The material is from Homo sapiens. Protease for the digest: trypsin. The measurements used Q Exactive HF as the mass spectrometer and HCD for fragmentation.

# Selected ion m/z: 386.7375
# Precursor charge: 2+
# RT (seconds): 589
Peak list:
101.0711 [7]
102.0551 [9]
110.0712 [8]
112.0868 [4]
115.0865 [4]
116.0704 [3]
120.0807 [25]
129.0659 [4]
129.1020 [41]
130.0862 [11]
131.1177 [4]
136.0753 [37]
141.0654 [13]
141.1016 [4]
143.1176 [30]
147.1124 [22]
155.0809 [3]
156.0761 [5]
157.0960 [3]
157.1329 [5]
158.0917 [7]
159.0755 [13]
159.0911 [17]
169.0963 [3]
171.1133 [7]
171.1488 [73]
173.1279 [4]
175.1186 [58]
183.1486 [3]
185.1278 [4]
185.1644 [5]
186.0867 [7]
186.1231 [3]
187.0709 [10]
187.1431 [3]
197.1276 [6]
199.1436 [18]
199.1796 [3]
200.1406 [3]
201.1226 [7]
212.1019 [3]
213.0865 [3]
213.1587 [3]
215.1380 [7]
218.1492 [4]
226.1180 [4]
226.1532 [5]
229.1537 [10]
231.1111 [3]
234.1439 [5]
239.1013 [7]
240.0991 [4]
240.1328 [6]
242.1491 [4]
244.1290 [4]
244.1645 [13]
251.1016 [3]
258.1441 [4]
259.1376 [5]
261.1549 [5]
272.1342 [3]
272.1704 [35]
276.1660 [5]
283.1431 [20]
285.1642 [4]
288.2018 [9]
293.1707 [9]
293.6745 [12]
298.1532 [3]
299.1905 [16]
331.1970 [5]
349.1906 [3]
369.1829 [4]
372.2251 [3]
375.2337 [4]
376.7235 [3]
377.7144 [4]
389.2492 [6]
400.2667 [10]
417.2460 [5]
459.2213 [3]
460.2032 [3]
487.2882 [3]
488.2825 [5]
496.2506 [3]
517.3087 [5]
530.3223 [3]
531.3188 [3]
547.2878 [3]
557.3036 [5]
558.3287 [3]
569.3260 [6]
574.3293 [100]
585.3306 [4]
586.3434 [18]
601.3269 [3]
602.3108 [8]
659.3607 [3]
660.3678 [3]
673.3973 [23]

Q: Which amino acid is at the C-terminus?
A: R (arginine).

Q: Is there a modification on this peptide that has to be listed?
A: No, none to report.

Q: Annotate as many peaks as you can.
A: y1 = 175.1186 | y2 = 276.1660 | y3 = 389.2492 | y4 = 517.3087 | y5 = 574.3293 | y6 = 673.3973 | b2 = 199.1436 | y1-NH3 = 158.0917 | y2-NH3 = 259.1376 | y3-NH3 = 372.2251 | y5-NH3 = 557.3036 | a2 = 171.1488 | Q immonium = 101.0711 | R-NH3 immonium = 112.0868

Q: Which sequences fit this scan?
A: VVGQLTR - high, 99%

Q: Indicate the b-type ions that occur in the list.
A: b2.

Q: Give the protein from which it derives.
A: PRKC apoptosis WT1 regulator protein (PAWR, Q96IZ0), residues 334 to 340.